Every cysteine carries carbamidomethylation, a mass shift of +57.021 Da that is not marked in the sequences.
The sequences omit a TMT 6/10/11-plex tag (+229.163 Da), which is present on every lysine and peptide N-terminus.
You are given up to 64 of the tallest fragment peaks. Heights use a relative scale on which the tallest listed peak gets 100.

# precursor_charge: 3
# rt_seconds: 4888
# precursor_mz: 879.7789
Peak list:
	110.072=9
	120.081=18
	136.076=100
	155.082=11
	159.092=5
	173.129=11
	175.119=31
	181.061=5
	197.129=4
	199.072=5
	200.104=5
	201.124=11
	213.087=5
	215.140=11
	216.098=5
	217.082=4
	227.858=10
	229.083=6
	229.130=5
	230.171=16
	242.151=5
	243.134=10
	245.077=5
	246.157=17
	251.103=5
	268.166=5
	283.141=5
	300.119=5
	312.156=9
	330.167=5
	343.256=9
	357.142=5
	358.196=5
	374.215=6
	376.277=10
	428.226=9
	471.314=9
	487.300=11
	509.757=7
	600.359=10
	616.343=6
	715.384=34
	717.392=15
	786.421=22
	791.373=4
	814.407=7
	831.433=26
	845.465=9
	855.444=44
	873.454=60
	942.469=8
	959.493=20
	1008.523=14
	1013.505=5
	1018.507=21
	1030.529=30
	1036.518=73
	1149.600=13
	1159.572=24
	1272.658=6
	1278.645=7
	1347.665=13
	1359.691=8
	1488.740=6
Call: LQEDASYIESLEAQNTELQAR
Estimated confidence: 0.99
Also possible: nothing close
Modified residues: only the fixed ones; Source protein: Protein lava lamp (lva, Q8MSS1); Precursor neutral mass: 2636.315 Da; Order not fixed by the main ion series: none
What each peak is:
mz,ion
175.12,y1
246.16,y2
374.22,y3
487.30,y4
616.34,y5
717.39,y6
831.43,y7
959.49,y8
1030.53,y9
1159.57,y10
1272.66,y11
1359.69,y12
1488.74,y13
343.26,b1
471.31,b2
600.36,b3
715.38,b4
786.42,b5
873.45,b6
1036.52,b7
1149.60,b8
1278.65,b9
229.13,y2-NH3
814.41,y7-NH3
942.47,y8-NH3
1013.51,y9-NH3
855.44,b6-H2O
1018.51,b7-H2O
1347.67,b10-H2O
1008.52,a7
173.13,internal SL-CO
199.07,internal ES-H2O
200.10,internal AQ
201.12,internal SL
215.14,internal IE-CO
216.10,internal NT
217.08,internal ES
242.15,internal LQ
243.13,internal IE
245.08,internal ED
251.10,internal SY
312.16,internal IES-H2O
330.17,internal IES
136.08,immonium Y
230.17,whole tag

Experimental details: The sample is from Drosophila melanogaster. EdU pulse (about 10 min) or thymidine chase (30 min), formaldehyde fixation, click biotinylation, streptavidin capture; trypsin digestion, TMT10plex labelling, MudPIT LC-MS/MS on Exploris 480 (embryos) or Q Exactive HF (S2 cells), Proteome Discoverer search results. Recorded for this sample: extract: iPOND streptavidin pull-down of EdU-labelled nascent chromatin; multiplexed conditions: EdU pulse and thymidine chase replicates. Enzyme: trypsin. Tandem mass spectra were obtained by HCD.